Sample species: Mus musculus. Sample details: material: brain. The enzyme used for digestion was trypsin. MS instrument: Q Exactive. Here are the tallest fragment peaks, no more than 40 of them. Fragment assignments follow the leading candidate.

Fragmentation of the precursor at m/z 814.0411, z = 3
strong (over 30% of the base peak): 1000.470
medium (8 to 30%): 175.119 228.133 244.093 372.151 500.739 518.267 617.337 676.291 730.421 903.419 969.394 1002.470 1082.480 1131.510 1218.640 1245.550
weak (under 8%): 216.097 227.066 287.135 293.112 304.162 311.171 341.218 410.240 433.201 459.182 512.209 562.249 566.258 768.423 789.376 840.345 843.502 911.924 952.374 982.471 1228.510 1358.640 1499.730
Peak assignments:
y1	175.119
y2	304.162
y3	433.201
y4	562.249
y5	676.291
y6	789.376
y7	903.419
y8	1000.470
y8^2	500.739
y9	1131.510
y9^2	566.258
y10	1245.550
y11	1358.640
b2	244.093
b3	372.151
b4	459.182
b7	840.345
b8	969.394
b9	1082.480
y2-NH3	287.135
b2-NH3	227.066
b5-H2O	512.209
b8-NH3	952.374
a2	216.097
LN internal	228.133
YE internal	293.112
ILN internal	341.218
Plausible peptides: {"DQQSAFYEILNMPNLNEEQ(deam)R": "99%"}
Modifications: deamidation on Q19; Elemental formula: C104H158N28O38S; Mass error: +0.1 ppm; Matched intensity: 77%; Source protein: Immunoglobulin G-binding protein A (spa, P38507); Protein positions: 103-122; Protein's organism: Staphylococcus aureus; Order not shown by the fragments: D1-Q2, A5-Y7